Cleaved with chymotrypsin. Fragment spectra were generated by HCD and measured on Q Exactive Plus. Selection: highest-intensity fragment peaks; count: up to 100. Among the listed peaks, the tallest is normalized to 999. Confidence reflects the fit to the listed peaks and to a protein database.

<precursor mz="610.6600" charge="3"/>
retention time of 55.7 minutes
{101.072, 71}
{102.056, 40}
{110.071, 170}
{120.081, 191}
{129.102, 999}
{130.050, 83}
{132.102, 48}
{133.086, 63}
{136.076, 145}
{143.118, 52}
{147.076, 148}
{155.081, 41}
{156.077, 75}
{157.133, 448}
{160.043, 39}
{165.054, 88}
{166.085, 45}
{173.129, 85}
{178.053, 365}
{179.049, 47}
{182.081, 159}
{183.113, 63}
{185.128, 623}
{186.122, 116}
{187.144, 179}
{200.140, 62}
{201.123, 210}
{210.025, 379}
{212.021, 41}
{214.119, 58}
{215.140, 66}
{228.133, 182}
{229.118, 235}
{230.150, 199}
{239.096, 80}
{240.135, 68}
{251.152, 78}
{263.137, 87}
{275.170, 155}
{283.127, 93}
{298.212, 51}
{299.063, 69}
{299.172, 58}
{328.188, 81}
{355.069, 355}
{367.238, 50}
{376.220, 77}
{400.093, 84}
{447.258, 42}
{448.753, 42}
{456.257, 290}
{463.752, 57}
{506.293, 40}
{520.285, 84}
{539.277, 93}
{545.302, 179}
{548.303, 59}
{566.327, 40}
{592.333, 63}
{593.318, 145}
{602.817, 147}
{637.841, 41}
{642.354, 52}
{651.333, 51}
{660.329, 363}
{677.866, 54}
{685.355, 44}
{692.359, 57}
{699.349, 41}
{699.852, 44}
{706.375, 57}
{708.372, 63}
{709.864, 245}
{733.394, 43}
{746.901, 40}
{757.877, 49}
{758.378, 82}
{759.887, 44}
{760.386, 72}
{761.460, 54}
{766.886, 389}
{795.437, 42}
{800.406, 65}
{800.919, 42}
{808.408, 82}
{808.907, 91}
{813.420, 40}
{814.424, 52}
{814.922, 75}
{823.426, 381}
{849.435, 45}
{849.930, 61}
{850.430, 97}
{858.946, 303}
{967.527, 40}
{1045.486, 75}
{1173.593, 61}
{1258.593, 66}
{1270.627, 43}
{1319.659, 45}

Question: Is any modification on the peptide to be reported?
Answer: No, nothing to report.

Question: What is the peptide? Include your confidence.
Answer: IALNVDDSRIGQTATKQ, probability 0.99

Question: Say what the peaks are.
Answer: 101.07: Imm-Q; 130.05: y1-NH3; 147.08: y1; 157.13: a2; 185.13: b2; 275.17: y2; 298.21: b3; 299.17: internal-ALN; 376.22: y3; 447.26: y4; 545.30: y10²⁺; 548.30: y5; 602.82: y11²⁺; 660.33: y12²⁺; 692.36: b13²⁺; 709.86: y13²⁺; 757.88: y14-H2O²⁺; 758.38: y14-NH3²⁺; 766.89: y14²⁺; 814.42: y15-H2O²⁺; 814.92: y15-NH3²⁺; 823.43: y15²⁺; 850.43: y16-NH3²⁺; 858.95: y16²⁺; 1319.66: y12

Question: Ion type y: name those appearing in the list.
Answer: y1, y2, y3, y4, y5, y10, y11, y12, y13, y14, y15 and y16.

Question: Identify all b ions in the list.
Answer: b2, b3 and b13.

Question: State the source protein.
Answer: Protein kinase C epsilon type (PRKCE, Q02156), residues 42 to 58.

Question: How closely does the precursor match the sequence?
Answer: theoretical_mz=610.6620; error=-3.3 ppm.